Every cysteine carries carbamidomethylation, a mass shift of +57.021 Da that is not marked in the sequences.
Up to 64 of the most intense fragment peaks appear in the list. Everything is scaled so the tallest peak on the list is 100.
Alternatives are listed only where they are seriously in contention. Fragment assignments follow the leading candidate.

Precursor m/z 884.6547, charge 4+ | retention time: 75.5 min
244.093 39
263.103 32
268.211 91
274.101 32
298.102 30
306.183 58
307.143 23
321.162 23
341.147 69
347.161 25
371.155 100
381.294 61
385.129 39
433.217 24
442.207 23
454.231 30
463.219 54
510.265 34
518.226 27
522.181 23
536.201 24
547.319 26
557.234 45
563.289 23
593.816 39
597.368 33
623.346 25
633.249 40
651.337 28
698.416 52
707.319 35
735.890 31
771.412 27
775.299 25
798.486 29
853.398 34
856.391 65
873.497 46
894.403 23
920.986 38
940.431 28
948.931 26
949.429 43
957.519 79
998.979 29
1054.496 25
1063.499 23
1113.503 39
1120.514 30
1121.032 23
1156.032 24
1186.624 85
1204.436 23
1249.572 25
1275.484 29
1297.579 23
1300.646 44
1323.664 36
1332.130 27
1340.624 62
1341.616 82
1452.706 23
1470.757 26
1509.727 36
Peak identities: 268.211 -> y2 +LK(+8.01) | 381.294 -> y3 +L | 597.368 -> y5 +SE | 698.416 -> y6 +T | 957.519 -> y8 +CV | 547.319 -> y9++ +K(+8.01) | 1323.664 -> y11 +DD | 1452.706 -> y12 +E | 1509.727 -> y13 +G | 948.931 -> y16++ +EEE | 1340.624 -> y23++ | 371.155 -> b4 | 518.226 -> b5 +F | 633.249 -> b6 +D | 856.391 -> b8 +SK(+8.01) | 1297.579 -> b12 | 949.429 -> b17++ | 1332.130 -> y23-NH3++ | 940.431 -> b17-H2O++ | 274.101 -> internal TGD | 442.207 -> internal PSWA | 557.234 -> internal PSWAD
First choice: PTGDFDSK(+8.01)PSWADQVEEEGEDDK(+8.01)CVTSELLK(+8.01), probability 0.99
PTMs: a heavy SILAC label on K8, a heavy SILAC label on K23 and a heavy SILAC label on K31; Calculated mass: 3534.6047 Da; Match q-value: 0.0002; From protein: Eukaryotic translation initiation factor 3 subunit G (EIF3G, O75821); Location: 2-32; Species: Homo sapiens; Order not fixed by the main ion series: P1-D4, S7-K8, P9-A12, D13-V15, C24-V25, S27-E28, L30-K31

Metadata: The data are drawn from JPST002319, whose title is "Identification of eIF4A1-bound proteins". Species sampled: Homo sapiens. The sample: strain: HEK293; material: cells; extract: streptavidin pulldown; silac mix: light naive cells vs heavy SBP-tagged eIF4A1-expressing cells. Digestion was done with trypsin. The experiment used Q Exactive as its mass spectrometer.